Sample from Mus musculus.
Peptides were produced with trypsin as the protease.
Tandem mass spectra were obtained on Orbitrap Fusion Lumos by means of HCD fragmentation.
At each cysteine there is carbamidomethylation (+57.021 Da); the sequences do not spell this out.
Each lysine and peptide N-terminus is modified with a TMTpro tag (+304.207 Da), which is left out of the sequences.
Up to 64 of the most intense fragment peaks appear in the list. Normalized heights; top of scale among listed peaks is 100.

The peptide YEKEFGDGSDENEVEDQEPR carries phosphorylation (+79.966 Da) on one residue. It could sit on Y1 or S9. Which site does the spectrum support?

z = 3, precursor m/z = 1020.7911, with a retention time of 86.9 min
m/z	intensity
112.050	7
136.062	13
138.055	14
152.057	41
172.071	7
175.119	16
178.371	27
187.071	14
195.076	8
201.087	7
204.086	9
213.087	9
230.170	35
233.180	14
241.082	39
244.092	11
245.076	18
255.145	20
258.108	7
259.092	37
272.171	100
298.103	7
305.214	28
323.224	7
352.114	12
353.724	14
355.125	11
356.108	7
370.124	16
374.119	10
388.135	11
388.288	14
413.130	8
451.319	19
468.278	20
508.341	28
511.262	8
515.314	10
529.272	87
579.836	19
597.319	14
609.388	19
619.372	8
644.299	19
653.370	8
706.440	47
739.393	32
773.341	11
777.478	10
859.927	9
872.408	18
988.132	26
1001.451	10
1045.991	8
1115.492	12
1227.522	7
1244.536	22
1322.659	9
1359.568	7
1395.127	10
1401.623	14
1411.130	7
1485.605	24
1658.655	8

The ions b(1) at 468.278, b(4)++ at 579.836 and b(7)++ at 739.393 fit S9 and not Y1. Site = S9; peptide = YEKEFGDGS[Phospho]DENEVEDQEPR.

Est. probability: 0.99
Peak labels:
y(1): 175.119
int. EN: 244.092
int. DE: 245.076
y(2)-NH3: 255.145
int. QE: 258.108
y(2): 272.171
whole tag: 305.214
b(1): 468.278
y(4)-H2O: 511.262
b(3)++: 515.314
y(4): 529.272
b(4)++: 579.836
b(2): 597.319
y(5): 644.299
b(5)++: 653.370
b(7)++: 739.393
y(6): 773.341
b(10)-H3PO4++: 859.927
y(7): 872.408
precursor-H3PO4+++: 988.132
y(8): 1001.451
b(13)-H3PO4++: 1045.991
y(9): 1115.492
y(10): 1244.536
y(11): 1359.568
y(13)-H3PO4: 1485.605